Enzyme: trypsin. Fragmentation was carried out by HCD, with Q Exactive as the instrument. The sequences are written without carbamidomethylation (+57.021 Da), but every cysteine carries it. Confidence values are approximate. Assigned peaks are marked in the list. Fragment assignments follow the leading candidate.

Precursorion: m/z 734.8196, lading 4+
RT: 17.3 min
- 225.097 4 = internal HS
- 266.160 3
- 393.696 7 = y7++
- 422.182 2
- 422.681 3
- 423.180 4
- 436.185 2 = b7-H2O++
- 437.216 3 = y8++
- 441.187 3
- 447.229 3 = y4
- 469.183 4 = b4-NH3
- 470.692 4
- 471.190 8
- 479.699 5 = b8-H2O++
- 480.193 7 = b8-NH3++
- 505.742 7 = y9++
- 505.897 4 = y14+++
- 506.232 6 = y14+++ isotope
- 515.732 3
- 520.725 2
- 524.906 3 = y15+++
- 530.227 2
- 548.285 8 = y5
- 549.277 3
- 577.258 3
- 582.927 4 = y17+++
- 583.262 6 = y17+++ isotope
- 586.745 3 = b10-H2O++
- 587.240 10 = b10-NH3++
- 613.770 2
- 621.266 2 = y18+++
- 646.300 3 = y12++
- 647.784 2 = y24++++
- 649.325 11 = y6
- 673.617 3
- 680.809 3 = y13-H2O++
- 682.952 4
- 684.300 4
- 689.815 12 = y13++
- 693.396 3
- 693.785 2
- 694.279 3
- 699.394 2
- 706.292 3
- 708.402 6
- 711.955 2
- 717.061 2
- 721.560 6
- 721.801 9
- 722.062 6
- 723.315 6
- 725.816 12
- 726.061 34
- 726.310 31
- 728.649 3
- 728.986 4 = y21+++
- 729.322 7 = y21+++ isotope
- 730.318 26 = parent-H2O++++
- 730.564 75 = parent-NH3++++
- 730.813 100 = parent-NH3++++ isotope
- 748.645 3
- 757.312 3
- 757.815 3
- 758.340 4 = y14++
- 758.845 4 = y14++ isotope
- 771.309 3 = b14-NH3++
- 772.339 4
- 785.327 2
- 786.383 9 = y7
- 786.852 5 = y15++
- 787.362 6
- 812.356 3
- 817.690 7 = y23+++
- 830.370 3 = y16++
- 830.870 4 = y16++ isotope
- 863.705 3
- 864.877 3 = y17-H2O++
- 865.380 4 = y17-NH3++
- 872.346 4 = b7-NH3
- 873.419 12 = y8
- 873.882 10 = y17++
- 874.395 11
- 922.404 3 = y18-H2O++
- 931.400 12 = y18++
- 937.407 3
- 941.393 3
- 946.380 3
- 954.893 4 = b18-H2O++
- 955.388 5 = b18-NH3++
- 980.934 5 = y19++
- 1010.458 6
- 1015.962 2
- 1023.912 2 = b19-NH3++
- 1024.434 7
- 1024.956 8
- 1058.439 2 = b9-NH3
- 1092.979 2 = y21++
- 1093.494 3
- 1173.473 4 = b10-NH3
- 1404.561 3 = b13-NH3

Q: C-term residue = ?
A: That is arginine (R).

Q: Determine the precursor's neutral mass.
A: Subtract 1.00728 from the m/z and multiply the result by 4: 2935.249 Da.

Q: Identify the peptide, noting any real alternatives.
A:
1. QGYHHEHSVDSSGHSGSHHSHTTSQGR (prob. 99%)